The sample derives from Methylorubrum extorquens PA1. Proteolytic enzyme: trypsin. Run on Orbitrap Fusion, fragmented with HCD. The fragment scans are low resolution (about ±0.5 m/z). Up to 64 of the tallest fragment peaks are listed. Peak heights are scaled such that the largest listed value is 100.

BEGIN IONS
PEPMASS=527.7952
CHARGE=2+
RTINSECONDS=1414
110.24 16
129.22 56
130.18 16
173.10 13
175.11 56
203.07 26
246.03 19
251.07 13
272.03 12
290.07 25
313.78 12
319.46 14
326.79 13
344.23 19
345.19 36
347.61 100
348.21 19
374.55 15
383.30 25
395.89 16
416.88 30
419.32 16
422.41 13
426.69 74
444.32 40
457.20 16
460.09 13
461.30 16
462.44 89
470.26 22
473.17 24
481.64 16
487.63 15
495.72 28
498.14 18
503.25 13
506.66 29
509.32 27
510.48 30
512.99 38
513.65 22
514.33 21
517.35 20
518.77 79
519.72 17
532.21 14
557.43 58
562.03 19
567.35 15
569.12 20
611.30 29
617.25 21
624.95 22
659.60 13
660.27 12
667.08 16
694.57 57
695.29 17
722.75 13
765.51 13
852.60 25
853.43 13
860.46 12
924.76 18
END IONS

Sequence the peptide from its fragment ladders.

The neutral mass of the precursor (m/z 527.7952, 2+) is 1053.576 Da.

y ladder from the C-terminus, baseline water + proton = 19.018:
y2 246.03: +227.01 = a gap consistent with A + R, or K/Q + V, or L/I + N
y3 345.19: +99.16 = V
y4 444.32: +99.13 = V
y5 557.43: +113.11 = L/I
y6 694.57: +137.14 = H
y7 765.51: +70.94 = A
y8 852.60: +87.09 = S
From the end of the y ladder to the whole peptide (MH+): 201.98 = a gap consistent with A + M, or D + S, or T + T

b ladder, read from the N-terminal end, beginning with a proton (1.007):
b2 203.07: +202.06 = a gap consistent with A + M, or D + S, or T + T
b3 290.07: +87.00 = S
b5 498.14: +208.07 = a gap consistent with A + H
b6 611.30: +113.16 = L/I

Result: <202.06>SAHLVV<227.01>, incomplete where a mass is shown. Any L could be I.

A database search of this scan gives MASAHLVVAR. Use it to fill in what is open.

MA weighs 202.078, for the gap of 202.06.
AR weighs 227.138, for the gap of 227.01.
Peptide mass: 1053.575 Da (calculated).

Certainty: very strong
Ion assignments: {"175.11": "y1 or a2", "203.07": "b2", "246.03": "y2", "272.03": "b3-H2O", "290.07": "b3", "345.19": "y3", "347.61": "y6++", "383.30": "y7++", "426.69": "y8++", "444.32": "y4", "462.44": "y9++", "470.26": "a5", "498.14": "b5", "518.77": "prec-H2O++", "557.43": "y5", "611.30": "b6", "694.57": "y6", "765.51": "y7", "852.60": "y8", "853.43": "y8 13C"}